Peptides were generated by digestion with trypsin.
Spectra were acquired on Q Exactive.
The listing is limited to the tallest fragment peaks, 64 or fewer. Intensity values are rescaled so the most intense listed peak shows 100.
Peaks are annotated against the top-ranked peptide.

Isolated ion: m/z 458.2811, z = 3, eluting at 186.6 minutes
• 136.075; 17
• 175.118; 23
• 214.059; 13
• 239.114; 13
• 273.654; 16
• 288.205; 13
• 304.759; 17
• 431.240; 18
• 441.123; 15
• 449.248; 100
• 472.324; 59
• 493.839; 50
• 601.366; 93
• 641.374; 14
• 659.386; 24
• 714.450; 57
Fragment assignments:
y1 175.118
y2 288.205
y4 472.324
y5 601.366
y6 714.450
b2 239.114
b4 449.248
b5^2 273.654
b6 659.386
b4-H2O 431.240
b6-H2O 641.374
Candidates:
1. HTPLPLLEALLR [firm]
Modified residues: none | Molecular formula: C64H109N17O16 | Precursor error: -1.7 ppm | Cleavages seen: 8 of 11 | From protein: ARM repeat superfamily protein (SHCRBa_008_B11_R_180, A0A059PZP2) | Protein positions: 57-68 | Measured neutral mass: 1371.821 Da